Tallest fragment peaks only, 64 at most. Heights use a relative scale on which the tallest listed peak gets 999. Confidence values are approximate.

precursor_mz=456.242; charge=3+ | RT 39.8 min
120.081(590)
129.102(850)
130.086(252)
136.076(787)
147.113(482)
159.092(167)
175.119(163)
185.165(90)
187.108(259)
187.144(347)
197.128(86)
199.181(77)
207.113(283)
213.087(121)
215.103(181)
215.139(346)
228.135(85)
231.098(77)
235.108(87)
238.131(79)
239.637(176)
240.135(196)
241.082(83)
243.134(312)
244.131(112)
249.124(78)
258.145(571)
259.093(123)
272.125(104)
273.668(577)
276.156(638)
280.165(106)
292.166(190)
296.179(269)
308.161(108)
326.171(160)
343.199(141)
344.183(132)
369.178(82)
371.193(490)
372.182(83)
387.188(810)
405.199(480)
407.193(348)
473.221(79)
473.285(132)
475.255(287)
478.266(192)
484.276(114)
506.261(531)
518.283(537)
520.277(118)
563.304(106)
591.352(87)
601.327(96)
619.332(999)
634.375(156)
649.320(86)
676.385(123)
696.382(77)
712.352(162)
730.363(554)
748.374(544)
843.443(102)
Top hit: YKDVLETLEEK
Est. probability: 99%
Competing matches: none
Mods: none
Chemical formula: C61H99N13O22
Explained intensity: 61%
Backbone bonds with an ion: 8 of 10
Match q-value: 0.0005
Fragment matches: 129.102 is y1-H2O, 130.086 is y1-NH3, 136.076 is imm Y, 147.113 is y1, 187.108 is int. DV-CO, 187.144 is int. TL-CO, 197.128 is int. TL-H2O, 213.087 is int. ET-H2O, 215.103 is int. DV, 215.139 is int. TL, 231.098 is int. ET, 241.082 is int. EE-H2O, 243.134 is int. LE, 244.131 is int. KD, 258.145 is y2-H2O, 259.093 is int. EE, 276.156 is y2, 292.166 is b2, 326.171 is int. LET-H2O, 343.199 is int. KDV, 344.183 is int. LET, 387.188 is y3-H2O, 405.199 is y3, 407.193 is b3, 478.266 is a4, 506.261 is b4, 518.283 is y4, 619.332 is y5, 843.443 is y7-H2O

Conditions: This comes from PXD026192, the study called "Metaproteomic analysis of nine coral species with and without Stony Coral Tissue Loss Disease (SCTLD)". Experimental condition: organism: Meandrina meandrites; material: coral nubbin (tissue with skeleton). Digest: trypsin. The mass spectrometer used for acquisition was Orbitrap Fusion Lumos.